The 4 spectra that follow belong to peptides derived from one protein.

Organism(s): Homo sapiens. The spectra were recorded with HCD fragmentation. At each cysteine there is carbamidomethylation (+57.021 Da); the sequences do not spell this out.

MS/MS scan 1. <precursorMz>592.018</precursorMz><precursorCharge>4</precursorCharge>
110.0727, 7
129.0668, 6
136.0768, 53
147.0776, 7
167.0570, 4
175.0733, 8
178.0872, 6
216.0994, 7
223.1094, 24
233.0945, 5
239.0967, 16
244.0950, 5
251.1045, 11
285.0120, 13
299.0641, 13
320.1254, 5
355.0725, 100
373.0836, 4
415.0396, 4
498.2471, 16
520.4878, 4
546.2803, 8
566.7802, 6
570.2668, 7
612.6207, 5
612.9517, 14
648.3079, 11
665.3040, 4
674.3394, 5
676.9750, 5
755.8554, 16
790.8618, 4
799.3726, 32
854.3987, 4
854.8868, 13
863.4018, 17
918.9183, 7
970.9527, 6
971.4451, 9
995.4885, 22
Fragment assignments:
110.0727: H immonium
136.0768: Y immonium
147.0776: internal-SS-28
175.0733: internal-SS
216.0994: internal-SQ
223.1094: a2
233.0945: b2-18
251.1045: b2
320.1254: b3-18
498.2471: y8^2
546.2803: y4
566.7802: y9^2
648.3079: y10^2
674.3394: y5
755.8554: y12^2
790.8618: y13-17^2
799.3726: y13^2
854.3987: y14-18^2
854.8868: y14-17^2
863.4018: y14^2
918.9183: y15-17^2
970.9527: y16^2
995.4885: y8
Matches:
1. YSSSSQQSSQYHPSHQAHRY [99%]

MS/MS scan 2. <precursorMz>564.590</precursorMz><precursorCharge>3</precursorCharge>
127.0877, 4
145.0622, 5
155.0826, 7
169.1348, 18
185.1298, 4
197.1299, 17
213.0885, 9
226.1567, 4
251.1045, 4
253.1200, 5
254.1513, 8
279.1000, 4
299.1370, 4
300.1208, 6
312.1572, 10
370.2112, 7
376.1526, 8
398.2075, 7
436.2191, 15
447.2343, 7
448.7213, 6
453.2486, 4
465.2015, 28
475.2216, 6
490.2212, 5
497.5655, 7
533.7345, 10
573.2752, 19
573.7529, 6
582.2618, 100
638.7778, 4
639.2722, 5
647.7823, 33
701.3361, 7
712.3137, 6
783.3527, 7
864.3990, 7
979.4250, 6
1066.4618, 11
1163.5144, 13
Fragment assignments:
127.0877: internal-GP-28
145.0622: b2
155.0826: internal-GP
169.1348: internal-PV-28
197.1299: internal-PV
251.1045: internal-DY-28
254.1513: internal-GPV
279.1000: internal-DY
299.1370: b4
300.1208: internal-PSD
370.2112: a5
398.2075: b5
436.2191: y4
490.2212: y8^2
497.5655: y13^3
533.7345: y9^2
573.2752: y5
573.7529: y10-17^2
582.2618: y10^2
638.7778: y11-18^2
639.2722: y11-17^2
647.7823: y11^2
701.3361: y6
864.3990: y7
979.4250: y8
1066.4618: y9
1163.5144: y10
Matches:
1. SGGPVMPSDYQHSSSR [99%]

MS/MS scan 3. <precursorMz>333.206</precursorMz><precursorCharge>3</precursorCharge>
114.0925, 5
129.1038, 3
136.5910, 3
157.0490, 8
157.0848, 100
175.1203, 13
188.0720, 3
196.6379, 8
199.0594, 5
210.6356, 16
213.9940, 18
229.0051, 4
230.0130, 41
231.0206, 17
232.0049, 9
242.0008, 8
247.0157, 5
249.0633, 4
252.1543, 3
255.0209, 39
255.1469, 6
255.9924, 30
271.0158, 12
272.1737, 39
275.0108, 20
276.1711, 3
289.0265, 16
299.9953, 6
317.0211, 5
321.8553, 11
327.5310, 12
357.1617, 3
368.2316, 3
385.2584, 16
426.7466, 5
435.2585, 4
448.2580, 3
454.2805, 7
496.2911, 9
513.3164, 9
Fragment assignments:
129.1038: b2^2
136.5910: y2^2
175.1203: y1
255.1469: y2-17
272.1737: y2
327.5310: precursor-17^3
357.1617: internal-PMQ
368.2316: y3-17
385.2584: y3
426.7466: y7-17^2
435.2585: y7^2
496.2911: y4-17
513.3164: y4
Matches:
1. KKPMQLPR [99%]

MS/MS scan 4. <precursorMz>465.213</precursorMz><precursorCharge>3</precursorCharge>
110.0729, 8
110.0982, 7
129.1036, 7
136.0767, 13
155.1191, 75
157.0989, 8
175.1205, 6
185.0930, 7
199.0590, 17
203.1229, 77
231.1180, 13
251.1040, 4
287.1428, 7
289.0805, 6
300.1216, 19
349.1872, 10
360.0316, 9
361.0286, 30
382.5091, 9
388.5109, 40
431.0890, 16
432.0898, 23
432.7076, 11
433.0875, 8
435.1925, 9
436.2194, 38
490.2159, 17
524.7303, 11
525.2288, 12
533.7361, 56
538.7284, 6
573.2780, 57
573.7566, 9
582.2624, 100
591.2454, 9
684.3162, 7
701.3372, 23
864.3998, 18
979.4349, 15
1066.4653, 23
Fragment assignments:
110.0729: H immonium
136.0767: Y immonium
157.0989: internal-PS-28
175.1205: y1
185.0930: internal-PS
203.1229: a2
231.1180: b2
287.1428: y5^2
300.1216: internal-PSD
349.1872: y3
388.5109: y10^3
432.7076: y7^2
436.2194: y4
490.2159: y8^2
524.7303: y9-18^2
525.2288: y9-18^2 iso1
533.7361: y9^2
573.2780: y5
582.2624: y10^2
591.2454: internal-PSDYQ
684.3162: y6-17
701.3372: y6
864.3998: y7
979.4349: y8
1066.4653: y9
Matches:
1. VMPSDYQHSSSR [99%]

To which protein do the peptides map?
Cyclin-dependent kinase 19 (CDK19, Q9BWU1).

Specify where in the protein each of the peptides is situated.
KKPMQLPR (118-125), SGGPVMPSDYQHSSSR (449-464), VMPSDYQHSSSR (453-464), YSSSSQQSSQYHPSHQAHRY (483-502).

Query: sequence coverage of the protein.
Covered: 44 of 502 residues = 9%.